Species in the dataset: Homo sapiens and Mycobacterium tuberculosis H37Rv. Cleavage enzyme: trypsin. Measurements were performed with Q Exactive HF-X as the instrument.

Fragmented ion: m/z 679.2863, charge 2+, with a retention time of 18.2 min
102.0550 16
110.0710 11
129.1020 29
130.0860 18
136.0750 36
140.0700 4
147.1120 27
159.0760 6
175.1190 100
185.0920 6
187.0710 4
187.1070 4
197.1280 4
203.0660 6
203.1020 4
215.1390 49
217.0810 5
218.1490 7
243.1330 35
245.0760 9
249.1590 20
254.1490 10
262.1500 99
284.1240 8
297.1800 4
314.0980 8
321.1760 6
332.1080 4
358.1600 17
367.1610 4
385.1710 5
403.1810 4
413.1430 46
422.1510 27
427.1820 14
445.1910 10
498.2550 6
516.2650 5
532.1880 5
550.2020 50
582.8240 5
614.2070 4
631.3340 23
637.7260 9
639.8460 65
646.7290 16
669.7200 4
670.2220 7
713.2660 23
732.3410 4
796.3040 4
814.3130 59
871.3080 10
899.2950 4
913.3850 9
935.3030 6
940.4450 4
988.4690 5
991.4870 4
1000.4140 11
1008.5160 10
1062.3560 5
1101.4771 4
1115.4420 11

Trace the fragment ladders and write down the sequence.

From precursor m/z 679.2863 and charge 2+, the neutral mass comes to 1356.558 Da.

y ladder as read from the C-terminus, with water plus a proton (19.018) as the base:
y1 175.1190: +156.1012 = R
y2 262.1500: +87.0310 = S
y3 413.1430: +150.9930 = C(+47.98)
y4 550.2020: +137.0590 = H
y5 713.2660: +163.0640 = Y
y6 814.3130: +101.0470 = T
y7 913.3850: +99.0720 = V
y8 1000.4140: +87.0290 = S
y9 1115.4420: +115.0280 = D
End of the y ladder to MH+: 242.12 = possibly E + L/I, or K + N

b ions: N-terminus first, starting mass one proton (1.007):
b2 243.1330: +242.1257 = possibly E + L/I, or K + N
b3 358.1600: +115.0270 = D
b4 445.1910: +87.0310 = S

That gives <gap 242.1257>DSVTYHC[+47.9847]SR; these steps do not settle the rest.

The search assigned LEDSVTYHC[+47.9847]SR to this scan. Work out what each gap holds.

242.1257 Da is LE, whose residues add up to 242.127.
Calculated mass 1356.562 Da; observed 1356.558 Da.

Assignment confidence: probable, 90%
Annotated peaks:
102.0550  immonium E
110.0710  immonium H
136.0750  immonium Y
175.1190  y_1
187.1070  int SV
203.0660  int DS
215.1390  a_2
217.0810  int ED-CO
243.1330  b_2
245.0760  int ED
262.1500  y_2
314.0980  int EDS-H2O
332.1080  int EDS
358.1600  b_3
403.1810  int DSVT
413.1430  y_3
427.1820  b_4-H2O
445.1910  b_4
532.1880  y_4-H2O
550.2020  y_4
713.2660  y_5
796.3040  y_6-H2O
814.3130  y_6
913.3850  y_7
1000.4140  y_8
1115.4420  y_9